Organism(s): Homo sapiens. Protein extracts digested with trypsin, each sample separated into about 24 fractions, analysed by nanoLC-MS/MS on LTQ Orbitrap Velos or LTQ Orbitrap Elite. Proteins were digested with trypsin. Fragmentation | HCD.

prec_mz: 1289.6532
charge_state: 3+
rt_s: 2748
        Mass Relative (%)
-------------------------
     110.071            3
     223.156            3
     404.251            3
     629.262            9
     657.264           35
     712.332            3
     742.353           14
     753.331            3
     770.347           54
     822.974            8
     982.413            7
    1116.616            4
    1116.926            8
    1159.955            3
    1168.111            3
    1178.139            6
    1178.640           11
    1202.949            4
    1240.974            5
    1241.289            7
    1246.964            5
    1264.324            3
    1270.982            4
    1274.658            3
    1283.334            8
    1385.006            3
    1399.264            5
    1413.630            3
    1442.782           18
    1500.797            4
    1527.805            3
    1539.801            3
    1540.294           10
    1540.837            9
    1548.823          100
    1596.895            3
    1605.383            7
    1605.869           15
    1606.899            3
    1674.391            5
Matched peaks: [(404.251, "y4"), (822.974, "y15 2+"), (1178.139, "y23 2+"), (1399.264, "y27 2+"), (1442.782, "y28 2+ +S"), (1548.823, "y30 2+ +PD"), (657.264, "b5"), (770.347, "b6 +I"), (742.353, "a6"), (1283.334, "precursor-H2O 3+"), (110.071, "immonium H"), (1178.640, "y23 2+ isotope")]
Putative peptide: FNEEHIPDSPFVVPVASPSGDARRLTVSSLQESGLK selected as M+1
How sure: weak
Precursor neutral mass: 3865.938 Da (M+1 peak)